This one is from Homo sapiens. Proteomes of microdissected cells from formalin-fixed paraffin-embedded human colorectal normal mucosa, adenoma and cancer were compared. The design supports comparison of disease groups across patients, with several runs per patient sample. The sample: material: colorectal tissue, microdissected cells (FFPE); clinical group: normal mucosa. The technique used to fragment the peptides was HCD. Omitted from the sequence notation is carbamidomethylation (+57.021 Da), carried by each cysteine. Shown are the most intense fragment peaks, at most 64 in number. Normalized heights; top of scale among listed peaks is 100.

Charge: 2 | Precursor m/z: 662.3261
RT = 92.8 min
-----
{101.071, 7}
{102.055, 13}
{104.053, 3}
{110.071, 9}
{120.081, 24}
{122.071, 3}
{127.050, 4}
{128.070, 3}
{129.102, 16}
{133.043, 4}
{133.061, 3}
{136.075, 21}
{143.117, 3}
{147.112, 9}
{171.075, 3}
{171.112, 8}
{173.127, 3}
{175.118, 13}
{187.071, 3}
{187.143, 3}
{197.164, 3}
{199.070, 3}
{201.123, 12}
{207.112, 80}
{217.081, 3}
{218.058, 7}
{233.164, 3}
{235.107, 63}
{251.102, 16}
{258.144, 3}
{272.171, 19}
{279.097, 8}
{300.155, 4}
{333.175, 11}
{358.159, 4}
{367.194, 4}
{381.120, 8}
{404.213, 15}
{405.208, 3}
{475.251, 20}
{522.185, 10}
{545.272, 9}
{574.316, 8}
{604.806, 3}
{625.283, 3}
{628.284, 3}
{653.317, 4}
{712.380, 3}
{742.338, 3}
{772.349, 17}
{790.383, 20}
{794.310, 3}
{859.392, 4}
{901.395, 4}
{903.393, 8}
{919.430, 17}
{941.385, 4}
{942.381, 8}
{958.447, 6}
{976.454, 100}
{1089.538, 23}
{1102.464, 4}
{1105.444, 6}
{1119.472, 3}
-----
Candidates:
- SFIGEESVAAGEK (prob. 99%)
Modified residues: none | Error: +1.7 ppm | Explained intensity: 65% | Precursor neutral mass: 1322.638 Da
Fragment matches: y1 (147.112), y3 (333.175), y4 (404.213), y5 (475.251), y6 (574.316), y8 (790.383), y9 (919.430), y10 (976.454), y11 (1089.538), y11++ (545.272), b2 (235.107), b4 (405.208), y1-H2O (129.102), y2-H2O (258.144), y10-H2O (958.447), a2 (207.112), precursor-H2O++ (653.317), int. IG-CO (143.117), int. IG (171.112), int. GE (187.071), int. ES-H2O (199.070), int. ES (217.081), int. IGE (300.155), immonium E (102.055), immonium F (120.081)